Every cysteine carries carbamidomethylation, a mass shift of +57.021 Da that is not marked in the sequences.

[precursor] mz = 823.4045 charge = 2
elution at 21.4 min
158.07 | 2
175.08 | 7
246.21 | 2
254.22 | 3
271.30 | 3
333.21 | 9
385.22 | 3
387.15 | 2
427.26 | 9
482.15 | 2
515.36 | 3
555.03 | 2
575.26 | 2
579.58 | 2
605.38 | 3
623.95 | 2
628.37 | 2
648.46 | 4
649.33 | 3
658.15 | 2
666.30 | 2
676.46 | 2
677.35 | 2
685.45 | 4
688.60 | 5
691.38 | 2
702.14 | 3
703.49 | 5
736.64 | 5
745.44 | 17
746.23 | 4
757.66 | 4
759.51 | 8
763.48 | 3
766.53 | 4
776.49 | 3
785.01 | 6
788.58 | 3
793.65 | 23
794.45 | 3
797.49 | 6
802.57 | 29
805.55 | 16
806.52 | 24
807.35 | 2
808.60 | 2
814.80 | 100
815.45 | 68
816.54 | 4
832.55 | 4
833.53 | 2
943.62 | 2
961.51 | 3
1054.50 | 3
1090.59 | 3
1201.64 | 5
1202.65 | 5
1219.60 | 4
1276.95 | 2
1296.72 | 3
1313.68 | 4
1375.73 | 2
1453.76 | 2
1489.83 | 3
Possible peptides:
- NRREEEEQIEASR (99%)
Molecular formula: C64H108N24O27
Precursor error: +7.8 ppm
Matched intensity: 41%
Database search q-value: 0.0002
Organism: Trypanosoma brucei
Fragment annotation: y1-NH3 = 158.07 | y1 = 175.08 | b2-NH3 = 254.22 | b2 = 271.30 | y3 = 333.21 | b3 = 427.26 | y5 = 575.26 | y11^2+ = 688.60 | y6 = 703.49 | y12^2+ = 766.53 | b6-NH3 = 797.49 | p-H2O^2+ = 814.80 | y7 = 832.55 | y7 M+1 = 833.53 | y8 = 961.51 | b8-NH3 = 1054.50 | y9 = 1090.59 | y10-H2O = 1201.64 | y10-NH3 = 1202.65 | y10 = 1219.60 | b10-NH3 = 1296.72 | b10 = 1313.68 | y11 = 1375.73 | b12-H2O = 1453.76

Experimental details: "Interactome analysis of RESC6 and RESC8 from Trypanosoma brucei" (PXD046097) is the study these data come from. Organism: Trypanosoma brucei. The study asks how the organizer protein RESC14 shapes protein interactions within the RNA editing substrate binding complex in Trypanosoma brucei mitochondria. RESC6 and RESC8 were TurboID-tagged in a RESC14 RNAi background, biotinylated mitochondrial proteins were pulled down with streptavidin, and the parental 29-13 cells served as the negative control. Sample details: strain: procyclic form 29-13; material: mitochondrial extract; extract: streptavidin pulldown of biotinylated proteins; genotype: RESC8-TurboID, RESC14 RNAi. Protein cleavage by trypsin. Data were collected with HCD fragmentation on Orbitrap Fusion Lumos. Fragments were measured at unit resolution, so match them within 0.5 m/z.